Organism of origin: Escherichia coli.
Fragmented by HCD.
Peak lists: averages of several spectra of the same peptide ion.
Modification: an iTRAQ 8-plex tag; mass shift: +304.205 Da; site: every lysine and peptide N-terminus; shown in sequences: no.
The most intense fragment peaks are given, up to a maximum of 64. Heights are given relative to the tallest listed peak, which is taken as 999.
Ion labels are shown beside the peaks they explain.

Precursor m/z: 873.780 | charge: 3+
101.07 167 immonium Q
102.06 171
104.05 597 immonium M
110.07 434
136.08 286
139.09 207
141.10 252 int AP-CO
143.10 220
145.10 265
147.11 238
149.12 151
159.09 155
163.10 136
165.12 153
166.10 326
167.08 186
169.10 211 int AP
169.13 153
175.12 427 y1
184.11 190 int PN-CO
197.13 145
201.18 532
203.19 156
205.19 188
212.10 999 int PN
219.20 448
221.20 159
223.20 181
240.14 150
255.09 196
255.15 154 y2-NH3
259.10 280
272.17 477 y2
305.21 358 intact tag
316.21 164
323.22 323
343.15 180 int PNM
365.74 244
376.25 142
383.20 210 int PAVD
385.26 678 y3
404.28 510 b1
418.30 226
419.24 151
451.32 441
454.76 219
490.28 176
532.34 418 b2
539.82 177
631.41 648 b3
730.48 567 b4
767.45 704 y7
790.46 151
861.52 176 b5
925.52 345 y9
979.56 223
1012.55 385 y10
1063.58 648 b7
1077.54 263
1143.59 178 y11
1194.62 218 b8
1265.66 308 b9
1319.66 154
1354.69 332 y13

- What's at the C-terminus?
  R = arginine.

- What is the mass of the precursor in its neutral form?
  2618.318 Da; that is (m/z − 1.00728) times 3.

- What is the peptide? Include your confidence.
  1) VQVVMSDMAPNMSGTPAVDIPR, probability 99%